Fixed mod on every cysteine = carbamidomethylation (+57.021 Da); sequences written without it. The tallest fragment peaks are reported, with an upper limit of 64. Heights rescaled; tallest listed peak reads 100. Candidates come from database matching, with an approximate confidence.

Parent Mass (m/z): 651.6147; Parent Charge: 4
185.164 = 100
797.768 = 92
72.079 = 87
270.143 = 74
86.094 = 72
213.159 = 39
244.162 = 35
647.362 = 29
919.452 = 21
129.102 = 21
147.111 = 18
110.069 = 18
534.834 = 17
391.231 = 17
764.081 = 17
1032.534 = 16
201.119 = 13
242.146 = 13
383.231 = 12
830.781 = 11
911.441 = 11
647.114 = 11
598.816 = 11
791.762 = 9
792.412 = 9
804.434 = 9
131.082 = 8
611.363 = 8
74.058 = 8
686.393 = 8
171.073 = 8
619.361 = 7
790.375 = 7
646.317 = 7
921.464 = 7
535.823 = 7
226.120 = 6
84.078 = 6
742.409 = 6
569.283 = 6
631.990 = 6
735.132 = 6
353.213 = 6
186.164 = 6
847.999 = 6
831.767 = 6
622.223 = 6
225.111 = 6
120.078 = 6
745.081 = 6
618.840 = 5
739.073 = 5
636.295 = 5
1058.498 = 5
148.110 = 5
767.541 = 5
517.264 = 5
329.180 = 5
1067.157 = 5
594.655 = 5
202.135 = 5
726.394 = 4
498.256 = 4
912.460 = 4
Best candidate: LVTGGTENHLVLWDLRPLGLTGNK, probability 90%
Mods: none
Error: +2.5 ppm
Share of listed intensity explained: 58%
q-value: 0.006
Order not shown by the fragments: G5-N8, L10-D14, L15-G22
Peaks accounted for:
185.164 = 100 a2
797.768 = 92 y22 3+
72.079 = 87 imm V
270.143 = 74 n/a
86.094 = 72 imm L/I
213.159 = 39 b2
244.162 = 35 n/a
647.362 = 29 prec-NH3 4+
919.452 = 21 n/a
129.102 = 21 y1-H2O
147.111 = 18 y1
110.069 = 18 imm H
534.834 = 17 y10 2+
391.231 = 17 y8-H2O 2+
764.081 = 17 y21 3+
1032.534 = 16 n/a
201.119 = 13 n/a
242.146 = 13 n/a
383.231 = 12 n/a
830.781 = 11 y23 3+
911.441 = 11 n/a
647.114 = 11 prec-H2O 4+
598.816 = 11 n/a
791.762 = 9 n/a
792.412 = 9 n/a
804.434 = 9 n/a
131.082 = 8 y2 2+
611.363 = 8 y16 3+
74.058 = 8 n/a
686.393 = 8 n/a
171.073 = 8 n/a
619.361 = 7 n/a
790.375 = 7 n/a
646.317 = 7 n/a
921.464 = 7 n/a
535.823 = 7 n/a
226.120 = 6 n/a
84.078 = 6 n/a
742.409 = 6 n/a
569.283 = 6 n/a
631.990 = 6 n/a
735.132 = 6 n/a
353.213 = 6 b4-H2O
186.164 = 6 n/a
847.999 = 6 y15 2+
831.767 = 6 n/a
622.223 = 6 n/a
225.111 = 6 n/a
120.078 = 6 n/a
745.081 = 6 y20 3+
618.840 = 5 n/a
739.073 = 5 n/a
636.295 = 5 n/a
1058.498 = 5 n/a
148.110 = 5 n/a
767.541 = 5 n/a
517.264 = 5 n/a
329.180 = 5 internal GLTG
1067.157 = 5 n/a
594.655 = 5 n/a
202.135 = 5 n/a
726.394 = 4 n/a
498.256 = 4 n/a
912.460 = 4 n/a

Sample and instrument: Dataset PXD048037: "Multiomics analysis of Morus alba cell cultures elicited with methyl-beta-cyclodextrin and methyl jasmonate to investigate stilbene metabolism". Sample species: Morus alba. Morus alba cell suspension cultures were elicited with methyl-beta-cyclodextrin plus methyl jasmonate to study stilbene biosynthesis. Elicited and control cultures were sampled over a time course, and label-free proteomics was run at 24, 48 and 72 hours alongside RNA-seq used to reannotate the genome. Sample details: material: suspension culture cells; extract: total protein, phenol extraction, tryptic digest. Peptides were generated by digestion with trypsin. Fragmentation: CID; instrument: 6550 iFunnel Q-TOF LC/MS.